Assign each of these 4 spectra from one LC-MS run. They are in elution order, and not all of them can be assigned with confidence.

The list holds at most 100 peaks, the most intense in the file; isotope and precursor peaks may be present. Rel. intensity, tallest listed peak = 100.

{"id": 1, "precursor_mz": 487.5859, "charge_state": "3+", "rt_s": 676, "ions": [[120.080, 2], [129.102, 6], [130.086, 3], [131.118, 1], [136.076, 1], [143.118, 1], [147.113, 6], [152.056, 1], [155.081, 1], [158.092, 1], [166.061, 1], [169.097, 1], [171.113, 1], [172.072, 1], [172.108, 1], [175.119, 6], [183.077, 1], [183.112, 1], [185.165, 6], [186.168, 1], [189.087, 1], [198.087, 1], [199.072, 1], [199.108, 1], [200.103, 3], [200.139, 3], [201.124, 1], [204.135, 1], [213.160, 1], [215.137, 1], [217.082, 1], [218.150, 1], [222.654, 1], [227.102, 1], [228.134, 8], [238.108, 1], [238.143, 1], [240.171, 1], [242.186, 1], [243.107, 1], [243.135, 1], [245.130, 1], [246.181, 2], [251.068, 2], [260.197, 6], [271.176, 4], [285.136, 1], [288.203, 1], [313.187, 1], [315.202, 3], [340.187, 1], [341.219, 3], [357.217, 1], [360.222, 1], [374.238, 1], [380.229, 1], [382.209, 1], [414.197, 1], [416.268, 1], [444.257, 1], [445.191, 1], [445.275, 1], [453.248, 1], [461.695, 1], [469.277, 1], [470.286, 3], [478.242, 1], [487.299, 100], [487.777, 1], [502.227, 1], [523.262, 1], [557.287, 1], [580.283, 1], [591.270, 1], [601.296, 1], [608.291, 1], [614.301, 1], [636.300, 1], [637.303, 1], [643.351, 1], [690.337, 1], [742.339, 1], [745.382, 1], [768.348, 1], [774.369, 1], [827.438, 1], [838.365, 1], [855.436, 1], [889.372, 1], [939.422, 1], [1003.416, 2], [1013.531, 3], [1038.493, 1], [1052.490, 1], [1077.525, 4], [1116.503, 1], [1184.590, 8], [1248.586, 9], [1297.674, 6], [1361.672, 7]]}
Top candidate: VLGNPK(me)SDEM(ox)NVK (85%) / anything else (15%)
Modified residues: methylation on K6 and oxidation on M10
Molecular formula: C61H105N17O22S
Error: +1.2 ppm
Backbone bonds with an ion: 8 of 12
Residues the ladder does not order: G3-N4, P5-K6, S7-D8, E9-M10
Assigned peaks:
* 1248.586 = y11
* 1184.590 = y11-CH4SO
* 1361.672 = y12
* 1297.674 = y12-CH4SO
* 147.113 = y1
* 129.102 = y1-H2O
* 185.165 = a2
* 1077.525 = y9
* 1013.531 = y9-CH4SO
* 130.086 = y1-NH3
* 246.181 = y2
* 213.160 = b2
* 838.365 = y7
* 636.300 = y5
* 382.209 = internal-LGNP
* 242.186 = a3
* 608.291 = b11(2+)
* 186.168 = a2 iso1
* 360.222 = y3

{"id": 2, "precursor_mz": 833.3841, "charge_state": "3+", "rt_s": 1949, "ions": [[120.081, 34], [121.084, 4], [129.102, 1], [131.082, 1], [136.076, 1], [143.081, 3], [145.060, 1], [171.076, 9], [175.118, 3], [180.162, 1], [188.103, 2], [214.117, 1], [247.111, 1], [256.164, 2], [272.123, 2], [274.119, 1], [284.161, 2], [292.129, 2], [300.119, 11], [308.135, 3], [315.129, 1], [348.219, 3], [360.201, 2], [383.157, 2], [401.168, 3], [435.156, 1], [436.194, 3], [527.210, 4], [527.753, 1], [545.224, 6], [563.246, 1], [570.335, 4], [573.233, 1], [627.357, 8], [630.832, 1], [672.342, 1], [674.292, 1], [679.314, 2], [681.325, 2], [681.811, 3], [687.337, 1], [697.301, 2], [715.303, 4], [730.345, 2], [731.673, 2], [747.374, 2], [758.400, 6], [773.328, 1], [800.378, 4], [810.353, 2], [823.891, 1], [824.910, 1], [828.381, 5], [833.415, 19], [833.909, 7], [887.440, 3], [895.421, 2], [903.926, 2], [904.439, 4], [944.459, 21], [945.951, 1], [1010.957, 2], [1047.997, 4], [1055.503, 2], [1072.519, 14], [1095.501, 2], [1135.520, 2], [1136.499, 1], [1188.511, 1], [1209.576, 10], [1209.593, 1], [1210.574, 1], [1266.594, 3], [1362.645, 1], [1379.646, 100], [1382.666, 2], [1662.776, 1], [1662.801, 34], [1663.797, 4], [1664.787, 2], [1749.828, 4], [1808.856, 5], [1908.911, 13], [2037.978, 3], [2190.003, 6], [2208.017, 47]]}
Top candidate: SGFP(ox)GETGSP(ox)GIP(ox)GHQGEMGPLGQR (70%) / anything else (30%)
Assigned peaks:
* 1379.646 = y13
* 120.081 = immonium F
* 1662.801 = y16
* 944.459 = y9
* 1072.519 = y10
* 300.119 = internal-P(ox)GE
* 1209.576 = y11
* 171.076 = internal-P(ox)G
* 627.357 = y6
* 2190.003 = y22-NH3
* 758.400 = y7
* 545.224 = internal-P(ox)GETGS
* 1749.828 = y17
* 121.084 = immonium F iso1
* 1663.797 = y16 iso1
* 570.335 = y5
* 887.440 = y8
* 401.168 = internal-P(ox)GET
* 681.811 = y13-NH3(2+)
* 436.194 = internal-P(ox)GHQ
* 308.135 = internal-P(ox)GH
* 1266.594 = y12
* 143.081 = internal-P(ox)G-CO
* 175.118 = y1
* 1095.501 = y22-NH3(2+)
* 903.926 = y18(2+)
* 292.129 = b3
* 1664.787 = y16 iso2
* 1055.503 = y10-NH3
* 284.161 = internal-P(ox)GI
* 681.325 = y13-H2O(2+)
* 895.421 = y18-NH3(2+)
* 360.201 = y3
* 945.951 = y19-NH3(2+)
* 1210.574 = y11 iso1
* 527.753 = y10-H2O(2+)
* 315.129 = internal-QGE
* 573.233 = b6-H2O
* 145.060 = b2
* 274.119 = b3-H2O

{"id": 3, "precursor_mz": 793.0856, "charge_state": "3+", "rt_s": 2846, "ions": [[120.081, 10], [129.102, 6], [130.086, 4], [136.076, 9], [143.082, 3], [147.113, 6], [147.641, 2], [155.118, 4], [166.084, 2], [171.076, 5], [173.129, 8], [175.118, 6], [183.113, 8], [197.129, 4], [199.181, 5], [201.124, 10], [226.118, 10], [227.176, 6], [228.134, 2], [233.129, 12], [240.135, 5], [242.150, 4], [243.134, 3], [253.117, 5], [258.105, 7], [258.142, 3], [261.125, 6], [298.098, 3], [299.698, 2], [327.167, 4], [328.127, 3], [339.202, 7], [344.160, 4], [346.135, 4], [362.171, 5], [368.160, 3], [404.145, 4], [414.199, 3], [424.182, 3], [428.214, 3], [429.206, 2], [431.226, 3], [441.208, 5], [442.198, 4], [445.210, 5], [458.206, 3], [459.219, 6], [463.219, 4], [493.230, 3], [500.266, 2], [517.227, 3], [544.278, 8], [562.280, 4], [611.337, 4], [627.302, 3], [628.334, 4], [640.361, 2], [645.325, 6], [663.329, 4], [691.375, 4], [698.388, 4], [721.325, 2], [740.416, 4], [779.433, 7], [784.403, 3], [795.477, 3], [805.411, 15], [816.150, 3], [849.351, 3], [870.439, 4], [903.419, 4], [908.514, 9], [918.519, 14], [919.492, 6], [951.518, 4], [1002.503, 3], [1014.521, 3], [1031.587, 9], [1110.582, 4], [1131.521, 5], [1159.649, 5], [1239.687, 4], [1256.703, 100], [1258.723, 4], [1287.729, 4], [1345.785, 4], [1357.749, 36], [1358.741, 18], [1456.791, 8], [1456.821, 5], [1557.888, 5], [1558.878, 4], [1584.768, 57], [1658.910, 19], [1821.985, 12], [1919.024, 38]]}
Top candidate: LSGSNPYTTVTPQIINSK(me)WEK (85%) / LSGSNPYTTVTPQIINSKWE(me)K (5%)
Modified residues: methylation on K18
Molecular formula: C107H169N27O34
Error: +1.0 ppm
Backbone bonds with an ion: 15 of 20
Residues the ladder does not order: L1-S2, S4-N5, S17-E20
Assigned peaks (top candidate):
* 1256.703 = y10
* 1919.024 = y16
* 1357.749 = y11
* 1658.910 = y14
* 1358.741 = y11 iso1
* 805.411 = y6
* 918.519 = y7
* 233.129 = internal-PY-CO
* 1821.985 = y15
* 201.124 = b2
* 226.118 = internal-PQ
* 1031.587 = y8
* 136.076 = immonium Y
* 173.129 = a2
* 183.113 = b2-H2O
* 779.433 = y13(2+)
* 339.202 = internal-PQI
* 261.125 = internal-PY
* 129.102 = y1-H2O
* 459.219 = b5
* 227.176 = internal-II
* 147.113 = y1
* 445.210 = y3-NH3
* 240.135 = b3-H2O
* 1159.649 = y9
* 362.171 = internal-PYT
* 1557.888 = y13
* 1456.821 = y12
* 441.208 = b5-H2O
* 199.181 = internal-II-CO
* 327.167 = b4-H2O
* 442.198 = b5-NH3
* 951.518 = y16-NH3(2+)
* 130.086 = y1-NH3
* 691.375 = y5
* 1239.687 = y10-NH3
* 242.150 = internal-QI
* 344.160 = internal-PYT-H2O
* 463.219 = internal-PYTT
* 346.135 = internal-SGSN
* 903.419 = b9-H2O
* 1002.503 = b10-H2O
* 431.226 = a5
* 258.142 = b3
* 228.134 = internal-IN

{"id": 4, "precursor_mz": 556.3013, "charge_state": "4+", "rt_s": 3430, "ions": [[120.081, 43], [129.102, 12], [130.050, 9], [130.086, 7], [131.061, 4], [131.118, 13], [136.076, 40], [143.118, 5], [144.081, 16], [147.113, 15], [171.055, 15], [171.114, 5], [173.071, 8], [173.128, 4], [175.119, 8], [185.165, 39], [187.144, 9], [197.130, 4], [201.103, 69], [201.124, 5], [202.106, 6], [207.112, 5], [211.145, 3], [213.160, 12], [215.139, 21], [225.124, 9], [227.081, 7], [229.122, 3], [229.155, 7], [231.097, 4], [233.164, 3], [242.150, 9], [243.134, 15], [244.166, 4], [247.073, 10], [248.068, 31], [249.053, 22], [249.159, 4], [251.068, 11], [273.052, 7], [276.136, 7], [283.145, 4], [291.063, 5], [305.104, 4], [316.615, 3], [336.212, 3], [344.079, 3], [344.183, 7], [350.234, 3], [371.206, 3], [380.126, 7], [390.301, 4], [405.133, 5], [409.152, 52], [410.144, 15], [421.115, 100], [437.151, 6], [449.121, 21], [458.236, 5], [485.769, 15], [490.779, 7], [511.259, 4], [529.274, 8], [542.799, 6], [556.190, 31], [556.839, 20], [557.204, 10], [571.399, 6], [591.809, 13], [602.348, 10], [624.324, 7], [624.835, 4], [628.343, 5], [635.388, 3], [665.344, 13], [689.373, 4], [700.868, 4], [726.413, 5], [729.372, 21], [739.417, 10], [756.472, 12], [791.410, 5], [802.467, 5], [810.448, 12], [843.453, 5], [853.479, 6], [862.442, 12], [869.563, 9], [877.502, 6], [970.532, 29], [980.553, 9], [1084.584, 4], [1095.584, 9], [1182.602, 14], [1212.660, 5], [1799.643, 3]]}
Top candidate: TENTK(ac)KVIQYLAYVASSHK (20%) / TENTKK(ac)VIQYLAYVASSHK (15%) / anything else (65%)
Assigned peaks (top candidate):
* 136.076 = immonium Y
* 147.113 = y1
* 129.102 = y1-H2O
* 862.442 = y8
* 529.274 = y5
* 130.086 = y1-NH3
* 624.324 = b10(2+)
* 542.799 = b9(2+)
* 628.343 = y6
* 458.236 = y4
* 143.118 = immonium K(ac)
* 791.410 = y7
* 843.453 = b7
* 231.097 = b2
* 1084.584 = b9
* 511.259 = y5-H2O
* 371.206 = y3

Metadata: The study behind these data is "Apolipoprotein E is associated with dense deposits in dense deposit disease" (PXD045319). The specimen is from Homo sapiens. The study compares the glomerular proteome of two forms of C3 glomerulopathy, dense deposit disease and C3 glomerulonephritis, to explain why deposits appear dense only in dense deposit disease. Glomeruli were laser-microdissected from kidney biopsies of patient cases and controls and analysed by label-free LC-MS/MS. The sample: material: laser-microdissected glomeruli (FFPE kidney biopsy). The protease used was trypsin.